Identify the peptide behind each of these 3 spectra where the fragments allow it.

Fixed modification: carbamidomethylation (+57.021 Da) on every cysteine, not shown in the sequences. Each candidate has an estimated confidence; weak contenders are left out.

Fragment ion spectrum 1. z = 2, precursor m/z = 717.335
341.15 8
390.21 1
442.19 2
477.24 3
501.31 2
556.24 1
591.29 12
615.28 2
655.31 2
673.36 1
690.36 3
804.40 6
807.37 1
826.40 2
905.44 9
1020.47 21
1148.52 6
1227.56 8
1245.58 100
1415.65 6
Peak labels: int PQD = 341.15, y3 = 390.21, int TPQD = 442.19, y4 = 477.24, int PQDTN = 556.24, y5 = 591.29, int PQDTNV = 655.31, y6 = 690.36, y7 = 804.40, y8 = 905.44, y9 = 1020.47, y10 = 1148.52, y11-H2O = 1227.56, y11 = 1245.58
Sequences that fit:
1. STPQDTNVNSQSR | 0.99

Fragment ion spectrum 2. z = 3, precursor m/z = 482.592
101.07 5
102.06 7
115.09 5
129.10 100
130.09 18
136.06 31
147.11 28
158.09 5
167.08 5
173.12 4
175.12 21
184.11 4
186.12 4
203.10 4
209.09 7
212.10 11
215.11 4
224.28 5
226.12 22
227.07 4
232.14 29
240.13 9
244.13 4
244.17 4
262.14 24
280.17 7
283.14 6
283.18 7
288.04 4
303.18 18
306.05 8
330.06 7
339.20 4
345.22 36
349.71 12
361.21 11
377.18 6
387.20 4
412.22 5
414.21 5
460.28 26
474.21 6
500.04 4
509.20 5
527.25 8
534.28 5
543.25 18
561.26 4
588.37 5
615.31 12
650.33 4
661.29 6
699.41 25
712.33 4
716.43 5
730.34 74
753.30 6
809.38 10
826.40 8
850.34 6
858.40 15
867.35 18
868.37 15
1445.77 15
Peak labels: imm. Q = 101.07, imm. E = 102.06, y1-H2O = 129.10, y1-NH3 = 130.09, y1 = 147.11, a2 = 203.10, y2-H2O = 244.13, y2 = 262.14, y6-H2O(2+) = 349.71, y3 = 361.21, b3 = 387.20, y4 = 460.28, b9-H2O(2+) = 534.28, y5 = 588.37, b5 = 615.31, b11(2+) = 650.33, y6-NH3 = 699.41, b6-H2O = 712.33, y6 = 716.43, b6 = 730.34, b7 = 858.40, p = 1445.77
Sequences that fit:
1. TERVEDQKVVDK | 0.99

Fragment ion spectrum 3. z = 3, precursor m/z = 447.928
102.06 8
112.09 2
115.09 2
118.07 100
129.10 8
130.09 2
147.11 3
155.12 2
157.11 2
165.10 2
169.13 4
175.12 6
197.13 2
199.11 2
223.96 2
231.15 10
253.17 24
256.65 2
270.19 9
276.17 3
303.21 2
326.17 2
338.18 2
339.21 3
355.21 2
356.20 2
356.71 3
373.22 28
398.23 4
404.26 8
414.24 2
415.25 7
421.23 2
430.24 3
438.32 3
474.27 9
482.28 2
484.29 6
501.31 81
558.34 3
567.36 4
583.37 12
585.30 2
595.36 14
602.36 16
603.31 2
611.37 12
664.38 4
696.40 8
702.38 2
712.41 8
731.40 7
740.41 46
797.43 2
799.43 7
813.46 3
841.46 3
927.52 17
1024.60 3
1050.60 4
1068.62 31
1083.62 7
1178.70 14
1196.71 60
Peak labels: imm. R-NH3 = 112.09, b2(2+) = 157.11, y1 = 175.12, y6-H2O(2+) = 356.71, b7(2+) = 421.23, y4-NH3 = 484.29, y4 = 501.31, y5 = 602.36, y6-H2O = 712.41, b6 = 740.41, a7 = 813.46, b7 = 841.46
Sequences that fit:
1. RRDLAQTLVNR | 0.80
2. anything else | 0.20

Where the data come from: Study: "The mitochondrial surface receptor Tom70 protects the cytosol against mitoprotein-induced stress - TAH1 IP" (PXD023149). Species of origin: Saccharomyces cerevisiae. The proteins underwent trypsin digestion. The data come from Q Exactive HF. The peak lists were processed by MaxQuant, which moves fragments of known charge to their 1+ m/z.